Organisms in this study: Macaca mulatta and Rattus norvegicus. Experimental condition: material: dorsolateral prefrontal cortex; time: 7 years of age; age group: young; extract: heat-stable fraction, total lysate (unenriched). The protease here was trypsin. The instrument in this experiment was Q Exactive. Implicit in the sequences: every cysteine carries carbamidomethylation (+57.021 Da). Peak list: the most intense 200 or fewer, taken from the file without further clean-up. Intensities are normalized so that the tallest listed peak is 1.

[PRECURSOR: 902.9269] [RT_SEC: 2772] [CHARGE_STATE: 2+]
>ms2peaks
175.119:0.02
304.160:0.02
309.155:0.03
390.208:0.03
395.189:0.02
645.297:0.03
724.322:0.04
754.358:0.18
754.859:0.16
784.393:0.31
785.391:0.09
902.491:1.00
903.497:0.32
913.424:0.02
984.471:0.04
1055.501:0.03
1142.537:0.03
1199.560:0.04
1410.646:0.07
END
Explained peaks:
175.119 → y1
390.208 → y4
784.393 → y8
913.424 → y9
984.471 → y10
1055.501 → y11
1142.537 → y12
1199.560 → y13
1410.646 → y15
754.358 → y16^2
395.189 → b4
645.297 → b7-H2O
309.155 → internal-PPN
754.859 → y16^2 13C
785.391 → y8 13C
Hits:
1. EPAPPNGSAAEPPAEAGSR: 99%
PTMs: none
Calculated mass: 1803.8388 Da
Mass error: +0.3 ppm
Share of listed intensity explained: 44%
Neutral mass: 1803.839 Da